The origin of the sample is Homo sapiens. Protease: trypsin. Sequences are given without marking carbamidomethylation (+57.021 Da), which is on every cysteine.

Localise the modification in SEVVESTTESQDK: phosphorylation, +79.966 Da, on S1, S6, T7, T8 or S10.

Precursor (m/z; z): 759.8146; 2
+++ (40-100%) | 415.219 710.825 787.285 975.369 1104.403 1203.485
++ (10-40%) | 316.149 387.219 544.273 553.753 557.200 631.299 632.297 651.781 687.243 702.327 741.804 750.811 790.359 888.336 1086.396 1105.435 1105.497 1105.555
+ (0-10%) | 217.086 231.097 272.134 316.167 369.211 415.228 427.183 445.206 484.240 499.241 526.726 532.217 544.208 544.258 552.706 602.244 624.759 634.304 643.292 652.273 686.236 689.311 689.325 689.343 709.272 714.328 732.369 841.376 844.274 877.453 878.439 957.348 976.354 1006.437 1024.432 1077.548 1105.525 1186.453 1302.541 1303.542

What is seen for y(4) at 557.200 and y(5) at 686.236 fits S10 and does not fit T8. The observation of y(4) at 557.200, y(5) at 686.236 and y(6) at 787.285 is consistent with S10 and inconsistent with T7. Ion evidence (y(4) at 557.200, y(6) at 787.285 and y(7) at 888.336) fits S10, not S6. SEVVESTTES[Phospho]QDK, modified at S10.

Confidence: secure, 99%
Peak annotations:
- 975.369: y(8)
- 1104.403: y(9)
- 710.825: precursor-H3PO4^2+
- 1203.485: y(10)
- 415.219: b(4)
- 787.285: y(6)
- 651.781: y(11)^2+
- 316.149: b(3)
- 888.336: y(7)
- 750.811: precursor-H2O^2+
- 1086.396: y(9)-H2O
- 1105.497: y(10)-H3PO4
- 557.200: y(4)
- 790.359: y(7)-H3PO4
- 631.299: b(6)
- 1006.437: y(9)-H3PO4
- 1303.542: y(11) iso1
- 714.328: b(7)-H2O
- 544.258: b(5)
- 957.348: y(8)-H2O
- 689.311: y(6)-H3PO4
- 1302.541: y(11)
- 602.244: y(10)^2+
- 686.236: y(5)
- 231.097: int(TE)
- 552.706: y(9)^2+
- 1186.453: y(10)-NH3
- 217.086: b(2)